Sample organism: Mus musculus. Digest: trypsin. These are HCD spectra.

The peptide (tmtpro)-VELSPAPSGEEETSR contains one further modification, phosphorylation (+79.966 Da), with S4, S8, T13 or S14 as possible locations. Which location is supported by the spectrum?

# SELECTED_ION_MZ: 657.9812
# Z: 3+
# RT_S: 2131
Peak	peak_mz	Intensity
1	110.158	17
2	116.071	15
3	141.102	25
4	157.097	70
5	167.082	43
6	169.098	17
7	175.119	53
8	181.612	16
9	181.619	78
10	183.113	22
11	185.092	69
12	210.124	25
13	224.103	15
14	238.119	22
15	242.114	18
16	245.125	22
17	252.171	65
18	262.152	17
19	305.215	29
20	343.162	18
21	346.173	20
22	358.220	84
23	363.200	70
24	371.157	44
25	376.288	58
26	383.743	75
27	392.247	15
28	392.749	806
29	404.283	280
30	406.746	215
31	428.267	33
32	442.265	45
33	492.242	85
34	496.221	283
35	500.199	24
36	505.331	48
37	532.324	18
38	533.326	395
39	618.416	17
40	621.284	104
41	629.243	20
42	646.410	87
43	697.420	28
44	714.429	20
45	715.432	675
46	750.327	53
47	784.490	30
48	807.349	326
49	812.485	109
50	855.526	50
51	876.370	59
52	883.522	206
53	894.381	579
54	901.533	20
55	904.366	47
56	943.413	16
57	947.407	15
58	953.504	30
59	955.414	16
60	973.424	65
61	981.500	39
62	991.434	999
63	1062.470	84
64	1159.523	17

When tested against y9(2+) at 496.221, y8 at 894.381 and y9 at 991.434, the placement at S4 holds and the placement at S8 does not. On the basis of y7 at 807.349, y8 at 894.381 and y9 at 991.434, the site that fits is S4, not T13. A fit to y7 at 807.349, y8 at 894.381 and y9 at 991.434 is obtained with S4 and not with S14. Answer: S4 ((tmtpro)-VELS(ph)PAPSGEEETSR).

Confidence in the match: 99%
Peak identities:
- int. PA-28, 141.102
- int. PS-28, 157.097
- int. PS-18, 167.082
- int. PA, 169.098
- y1, 175.119
- int. PS, 185.092
- int. PSG-18, 224.103
- int. PSG, 242.114
- y2-17, 245.125
- y2, 262.152
- cleaved tag, 305.215
- y3-17, 346.173
- y3, 363.200
- int. PSGE, 371.157
- a1, 376.288
- b1, 404.283
- y4, 492.242
- y9(2+), 496.221
- int. PSGEE, 500.199
- a2, 505.331
- b2, 533.326
- a3, 618.416
- y5, 621.284
- int. PSGEEE, 629.243
- b3, 646.410
- b4-98, 715.432
- y6, 750.327
- y7, 807.349
- b5-98, 812.485
- y8-18, 876.370
- b6-98, 883.522
- y8, 894.381
- a6, 953.504
- y9-18, 973.424
- b6, 981.500
- y9, 991.434
- y10, 1062.470
- y11, 1159.523